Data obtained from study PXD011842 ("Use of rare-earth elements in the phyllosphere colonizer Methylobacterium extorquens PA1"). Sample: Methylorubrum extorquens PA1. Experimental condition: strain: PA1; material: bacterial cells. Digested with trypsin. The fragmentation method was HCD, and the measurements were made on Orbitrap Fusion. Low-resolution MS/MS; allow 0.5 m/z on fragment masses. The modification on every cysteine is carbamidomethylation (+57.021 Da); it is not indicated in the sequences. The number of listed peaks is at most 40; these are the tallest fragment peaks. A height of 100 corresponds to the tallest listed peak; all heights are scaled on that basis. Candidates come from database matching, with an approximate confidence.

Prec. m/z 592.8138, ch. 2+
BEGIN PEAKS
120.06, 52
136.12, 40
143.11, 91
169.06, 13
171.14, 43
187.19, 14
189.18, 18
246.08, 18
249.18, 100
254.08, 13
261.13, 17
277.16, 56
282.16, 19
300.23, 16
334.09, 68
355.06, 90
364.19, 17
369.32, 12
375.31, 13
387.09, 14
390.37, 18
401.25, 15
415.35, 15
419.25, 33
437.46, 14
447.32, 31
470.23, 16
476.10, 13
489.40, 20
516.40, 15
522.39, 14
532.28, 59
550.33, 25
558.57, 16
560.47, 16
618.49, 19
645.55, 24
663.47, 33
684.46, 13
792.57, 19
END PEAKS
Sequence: YISSVLFEGIG, probability 0.99
Modified residues: none
Molecular formula: C56H85N11O17
Precursor mass error: +0.5 ppm
Bond coverage: 7 of 10
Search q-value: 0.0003
Observed mass: 1183.613 Da
Explained peaks: 189.18 = y2, 246.08 = y3, 375.31 = y4, 277.16 = b2, 364.19 = b3, 550.33 = b5, 663.47 = b6, 171.14 = y2-H2O, 532.28 = b5-H2O, 249.18 = a2, 120.06 = immonium F